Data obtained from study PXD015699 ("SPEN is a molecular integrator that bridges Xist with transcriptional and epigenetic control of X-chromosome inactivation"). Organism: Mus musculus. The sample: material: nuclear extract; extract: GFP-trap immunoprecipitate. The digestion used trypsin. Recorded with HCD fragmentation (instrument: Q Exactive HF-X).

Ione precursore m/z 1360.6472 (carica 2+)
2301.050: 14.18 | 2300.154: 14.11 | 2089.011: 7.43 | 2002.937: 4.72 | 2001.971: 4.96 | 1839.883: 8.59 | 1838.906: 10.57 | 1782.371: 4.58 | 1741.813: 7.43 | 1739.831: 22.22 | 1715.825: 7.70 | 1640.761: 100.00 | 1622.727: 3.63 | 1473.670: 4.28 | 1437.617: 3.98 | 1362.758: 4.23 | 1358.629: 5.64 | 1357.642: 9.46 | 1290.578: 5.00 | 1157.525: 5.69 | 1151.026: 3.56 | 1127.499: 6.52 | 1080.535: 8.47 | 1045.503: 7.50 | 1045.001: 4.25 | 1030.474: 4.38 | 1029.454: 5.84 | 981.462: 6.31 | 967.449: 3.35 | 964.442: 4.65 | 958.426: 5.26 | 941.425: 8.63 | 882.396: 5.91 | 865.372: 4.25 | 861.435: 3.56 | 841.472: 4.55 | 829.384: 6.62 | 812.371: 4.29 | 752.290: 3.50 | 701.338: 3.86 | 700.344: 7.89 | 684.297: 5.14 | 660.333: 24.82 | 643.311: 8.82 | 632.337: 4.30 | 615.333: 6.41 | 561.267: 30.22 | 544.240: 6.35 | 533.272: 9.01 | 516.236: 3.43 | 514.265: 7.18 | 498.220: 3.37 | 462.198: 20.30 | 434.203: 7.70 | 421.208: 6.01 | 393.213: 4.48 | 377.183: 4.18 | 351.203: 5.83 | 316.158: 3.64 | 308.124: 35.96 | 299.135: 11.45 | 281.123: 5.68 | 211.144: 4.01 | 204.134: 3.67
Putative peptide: SGYIPSNYVVPADSIQAEEWYFGK [99%]
Modifications: none; Molecular formula: C127H178N28O39; Mass error: -0.3 ppm; Matched intensity: 66%; Bonds covered: 15 of 23; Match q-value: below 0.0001; Protein match: Tyrosine-protein kinase Yes (Yes1, Q04736); Protein positions: 137-160; Observed mass: 2719.280 Da; Residues the ladder does not order: S1-Y3, P5-N7, P11-D13, S14-I15, G23-K24
Ions assigned: 204.134 [y2] | 211.144 [int(IP)] | 281.123 [int(PSN-H2O)] | 299.135 [int(PSN)] | 308.124 [b3] | 351.203 [y3] | 377.183 [int(NYV)] | 393.213 [a4] | 421.208 [b4] | 462.198 [int(PSNY)] | 514.265 [y4] | 561.267 [int(PSNYV)] | 660.333 [int(PSNYVV)] | 700.344 [y5] | 812.371 [y6-NH3] | 829.384 [y6] | 865.372 [b8-NH3] | 882.396 [b8] | 958.426 [y7] | 964.442 [b9-NH3] | 981.462 [b9] | 1029.454 [y8] | 1080.535 [b10] | 1157.525 [y9] | 1357.642 [y11] | 1622.727 [y14-H2O] | 1640.761 [y14] | 1739.831 [y15] | 1838.906 [y16] | 2001.971 [y17] | 2002.937 [b19-H2O]